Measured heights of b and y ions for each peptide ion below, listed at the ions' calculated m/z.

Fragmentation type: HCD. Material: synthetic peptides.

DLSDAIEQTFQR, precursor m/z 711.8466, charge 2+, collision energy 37
175.119	30	y1
229.118	50	b2
303.178	13	y2
316.150	10	b3
431.177	12	b4
450.246	18	y3
502.214	19	b5
551.294	27	y4
615.298	2	b6
679.352	46	y5
744.341	1	b7
808.395	100	y6
921.479	54	y7
992.516	38	y8
1107.543	23	y9
1194.575	32	y10

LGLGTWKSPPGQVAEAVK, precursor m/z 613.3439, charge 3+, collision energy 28
147.113	16	y1
171.113	36	b2
246.181	6	y2
284.197	18	b3
308.687	4	y6²⁺
317.218	9	y3
341.218	8	b4
372.716	2	y7²⁺
422.240	4	b8²⁺
442.266	6	b5
446.261	7	y4
449.753	13	y9²⁺
470.766	7	b9²⁺
498.280	100	y10²⁺
517.298	41	y5
519.293	4	b10²⁺
541.796	9	y11²⁺
547.803	2	b11²⁺
605.843	20	y12²⁺
611.833	9	b12²⁺
616.366	35	y6
628.345	5	b6
661.367	4	b13²⁺
696.885	2	b14²⁺
698.883	27	y13²⁺
744.425	7	y7
749.407	25	y14²⁺
756.440	6	b7
761.407	2	b15²⁺
777.917	91	y15²⁺
801.446	28	y8
834.459	20	y16²⁺
843.472	31	b8
862.970	67	y17²⁺
898.499	50	y9
995.552	40	y10
1082.584	26	y11
1210.679	2	y12
1222.658	2	b12

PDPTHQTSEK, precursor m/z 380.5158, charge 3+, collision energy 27
147.113	31	y1
213.087	56	b2
365.180	15	y6²⁺
415.704	13	y7²⁺
464.230	100	y8²⁺
464.235	100	y4
521.744	17	y9²⁺
592.294	12	y5
729.353	36	y6
830.400	13	y7

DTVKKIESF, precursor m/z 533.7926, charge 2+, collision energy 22
166.086	22	y1
217.082	28	b2
253.118	66	y2
316.150	7	b3
382.161	8	y3
407.737	15	b7²⁺
425.755	47	y7²⁺
451.253	48	b8²⁺
476.279	100	y8²⁺
495.245	4	y4
572.340	10	b5
623.340	23	y5
685.424	38	b6
751.435	51	y6
814.467	50	b7
850.503	26	y7
901.499	8	b8